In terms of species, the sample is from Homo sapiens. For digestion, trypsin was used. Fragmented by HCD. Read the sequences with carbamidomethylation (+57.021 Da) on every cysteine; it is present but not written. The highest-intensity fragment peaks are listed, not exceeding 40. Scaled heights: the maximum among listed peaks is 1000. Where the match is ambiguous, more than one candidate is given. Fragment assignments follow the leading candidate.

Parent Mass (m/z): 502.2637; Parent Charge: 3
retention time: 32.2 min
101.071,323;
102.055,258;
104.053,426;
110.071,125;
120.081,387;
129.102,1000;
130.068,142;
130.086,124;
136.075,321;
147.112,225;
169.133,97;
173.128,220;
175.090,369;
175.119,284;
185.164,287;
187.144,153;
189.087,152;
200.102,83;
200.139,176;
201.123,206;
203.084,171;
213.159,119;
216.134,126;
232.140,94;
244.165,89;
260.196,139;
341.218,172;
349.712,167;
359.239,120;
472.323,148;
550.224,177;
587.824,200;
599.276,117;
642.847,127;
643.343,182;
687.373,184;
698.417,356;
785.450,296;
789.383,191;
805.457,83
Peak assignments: 104.053 [imm(M)]; 175.090 [a2]; 698.417 [y6]; 101.071 [imm(Q)]; 785.450 [y7]; 175.119 [y1]; 102.055 [imm(E)]; 587.824 [y11²⁺]; 687.373 [y13²⁺]; 643.343 [y12-NH3²⁺]; 203.084 [b2]; 349.712 [y6²⁺]; 472.323 [y4]; 642.847 [y12-H2O²⁺]; 359.239 [y3]
Putative peptide: MAQSSSKSPELLAR
Assignment confidence: 99%
Calculated mass: 1503.7715 Da | Error: -1.5 ppm | Explained intensity: 42% | Cleavages seen: 8 of 13 | Species: Homo sapiens | Observed mass: 1503.769 Da